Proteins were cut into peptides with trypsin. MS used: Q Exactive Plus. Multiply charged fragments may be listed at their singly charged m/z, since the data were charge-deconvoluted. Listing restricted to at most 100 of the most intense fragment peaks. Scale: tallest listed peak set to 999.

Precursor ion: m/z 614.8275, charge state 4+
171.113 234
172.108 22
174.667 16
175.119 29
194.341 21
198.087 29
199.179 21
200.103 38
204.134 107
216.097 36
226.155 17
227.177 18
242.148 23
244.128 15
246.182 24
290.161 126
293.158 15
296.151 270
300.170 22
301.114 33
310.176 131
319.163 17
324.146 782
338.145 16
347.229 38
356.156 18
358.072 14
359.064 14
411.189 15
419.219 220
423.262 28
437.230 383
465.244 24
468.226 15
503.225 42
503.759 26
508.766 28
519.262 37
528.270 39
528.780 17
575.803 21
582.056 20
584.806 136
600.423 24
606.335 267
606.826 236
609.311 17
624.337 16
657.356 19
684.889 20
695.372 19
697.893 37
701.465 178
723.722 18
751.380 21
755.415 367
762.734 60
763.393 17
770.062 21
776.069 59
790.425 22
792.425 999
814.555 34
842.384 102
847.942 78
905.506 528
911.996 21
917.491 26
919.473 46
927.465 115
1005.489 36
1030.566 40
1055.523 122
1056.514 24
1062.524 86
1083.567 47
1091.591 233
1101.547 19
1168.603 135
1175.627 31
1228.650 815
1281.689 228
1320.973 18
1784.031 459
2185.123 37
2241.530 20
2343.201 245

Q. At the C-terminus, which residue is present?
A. Lysine (K)

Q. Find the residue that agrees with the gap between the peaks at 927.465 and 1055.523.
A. Spacing 128.058 -> glutamine (Q), residue mass 128.059.

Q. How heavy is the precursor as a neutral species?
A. Applying (m/z − 1.00728) × 4 yields 2455.281 Da.

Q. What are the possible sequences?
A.
  IGTGGTFKDGQIILQGDHRDTVK, 99%

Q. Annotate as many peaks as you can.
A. 246.182 is y2 +VK; 347.229 is y3 +T; 755.415 is y6 +HRD; 927.465 is y8 +GD; 1055.523 is y9 +Q; 528.270 is y9(2+); 1168.603 is y10 +L; 584.806 is y10(2+); 1281.689 is y11 +I; 697.893 is y12(2+) +I; 790.425 is y14(2+) +GQ; 847.942 is y15(2+) +D; 911.996 is y16(2+) +K; 657.356 is y17(3+) +F; 2185.123 is y20 +GGT; 762.734 is y21(3+) +T; 2343.201 is y22 +G; 171.113 is b2 +IG; 1062.524 is b11; 519.262 is y9-H2O(2+); 575.803 is y10-H2O(2+); 1228.650 is precursor(2+); 198.087 is internal-GTG-H2O; 216.097 is internal-GTG; 301.114 is internal-DGQ

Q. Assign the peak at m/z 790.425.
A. The annotation at m/z 790.425 is y14(2+), which stands for the last 14 residues (GQIILQGDHRDTVK), charge 2+.

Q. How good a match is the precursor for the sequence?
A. Error -0.4 ppm vs. calculated m/z 614.8278.

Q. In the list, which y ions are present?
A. y2, y3, y6, y8, y9, y10, y11, y12, y14, y15, y16, y17, y20, y21 and y22.

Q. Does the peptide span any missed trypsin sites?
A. 2 found, after K8 and R19.